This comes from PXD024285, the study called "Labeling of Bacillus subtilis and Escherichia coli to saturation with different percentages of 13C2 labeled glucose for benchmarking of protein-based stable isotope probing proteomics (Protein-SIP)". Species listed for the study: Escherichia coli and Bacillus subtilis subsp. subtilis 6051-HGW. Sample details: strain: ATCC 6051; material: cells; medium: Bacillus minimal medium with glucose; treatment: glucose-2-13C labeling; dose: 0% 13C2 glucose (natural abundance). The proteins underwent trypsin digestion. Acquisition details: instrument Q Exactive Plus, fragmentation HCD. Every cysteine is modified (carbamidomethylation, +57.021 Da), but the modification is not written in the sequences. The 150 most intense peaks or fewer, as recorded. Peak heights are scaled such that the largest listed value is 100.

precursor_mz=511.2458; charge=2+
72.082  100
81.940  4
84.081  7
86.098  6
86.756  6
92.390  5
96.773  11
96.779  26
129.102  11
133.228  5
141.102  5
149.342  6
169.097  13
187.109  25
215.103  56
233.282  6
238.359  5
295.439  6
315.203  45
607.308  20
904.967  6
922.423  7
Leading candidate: VDAEEYPAK (almost certain, 99%)
Mods: none
Elemental formula: C45H68N10O17
Theoretical neutral mass: 1020.4764 Da
Mass error: +0.6 ppm
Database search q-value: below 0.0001
Protein: 3-oxoacyl-[acyl-carrier-protein] synthase 2 (fabF, O34340)
Measured neutral mass: 1020.477 Da
Residues the ladder does not order: A3-E4, E5-Y6, P7-K9
Assignments: 72.08 imm V; 84.08 imm K-NH3; 129.10 y1-H2O+; 141.10 int PA-CO; 169.10 int PA; 187.11 a2+; 215.10 b2+; 315.20 y3+; 607.31 y5+; 922.42 y8+